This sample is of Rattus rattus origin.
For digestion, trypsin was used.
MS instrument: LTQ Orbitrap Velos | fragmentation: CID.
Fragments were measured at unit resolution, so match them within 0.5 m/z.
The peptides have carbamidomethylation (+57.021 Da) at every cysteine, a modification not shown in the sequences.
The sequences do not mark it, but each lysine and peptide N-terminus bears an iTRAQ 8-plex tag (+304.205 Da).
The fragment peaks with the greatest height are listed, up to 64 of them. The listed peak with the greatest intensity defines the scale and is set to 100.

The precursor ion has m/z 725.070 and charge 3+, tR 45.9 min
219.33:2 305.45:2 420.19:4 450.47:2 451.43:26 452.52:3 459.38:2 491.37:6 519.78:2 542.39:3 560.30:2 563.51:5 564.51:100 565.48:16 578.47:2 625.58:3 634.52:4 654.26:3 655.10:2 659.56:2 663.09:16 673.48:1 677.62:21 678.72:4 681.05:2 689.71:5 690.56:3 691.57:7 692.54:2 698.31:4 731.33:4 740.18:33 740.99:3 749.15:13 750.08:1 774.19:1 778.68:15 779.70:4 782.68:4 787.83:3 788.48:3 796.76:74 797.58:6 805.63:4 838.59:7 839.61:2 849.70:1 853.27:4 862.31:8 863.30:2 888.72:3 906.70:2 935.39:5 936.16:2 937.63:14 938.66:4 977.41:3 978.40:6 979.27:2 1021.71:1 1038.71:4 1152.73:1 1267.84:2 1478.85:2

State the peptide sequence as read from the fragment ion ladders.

For the precursor at m/z 725.070 in charge state 3+, the neutral mass is 2172.188 Da.

y ions, from the C-terminus, starting at water plus a proton (19.018):
y1 451.43: +432.41 = K(+304.21)
y2 564.51: +113.08 = L/I
y3 677.62: +113.11 = L/I
y4 778.68: +101.06 = T
y5 849.70: +71.02 = A
y6 906.70: +57.00 = G
y7 1021.71: +115.01 = D
What is left from the last y ion to MH+: 1151.49 = a gap of unknown composition

b-ion ladder, read starting at the N-terminus, from a single proton (1.007):
b? 491.37: +490.36 = possibly W, or A + D, or E + G, or S + V, after taking off the terminal +304.21 (order not shown)
b? 578.47: +87.10 = S
b? 691.57: +113.10 = L/I
b? 838.59: +147.02 = perhaps F, or M(+15.99)
b? 937.63: +99.04 = V
b? 1038.71: +101.08 = T
b? 1152.73: +114.02 = N

Partial sequence: <490.36>SL<147.02>VTNDGATLLK. L = Leu or Ile.

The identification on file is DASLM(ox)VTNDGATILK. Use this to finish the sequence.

490.36 Da is (itraq8)-DA, whose residues add up to 490.269.
147.02 Da is M(ox), whose residues add up to 147.035.
Whole peptide: calculated 2172.192 Da, measured 2172.188.

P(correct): 99%
Peak annotations:
- 451.43: y1
- 564.51: y2
- 677.62: y3
- 778.68: y4
- 849.70: y5
- 906.70: y6
- 1021.71: y7
- 491.37: b2
- 578.47: b3
- 691.57: b4
- 838.59: b5
- 937.63: b6
- 1038.71: b7
- 1152.73: b8
- 634.52: b9^2+
- 663.09: b10^2+
- 749.15: b12^2+
- 805.63: b13^2+
- 862.31: b14^2+
- 888.72: y6-H2O
- 625.58: b9-H2O^2+
- 740.18: b12-H2O^2+
- 796.76: b13-H2O^2+
- 452.52: y1 isotope
- 565.48: y2 isotope
- 678.72: y3 isotope
- 692.54: b4 isotope
- 779.70: y4 isotope
- 839.61: b5 isotope
- 938.66: b6 isotope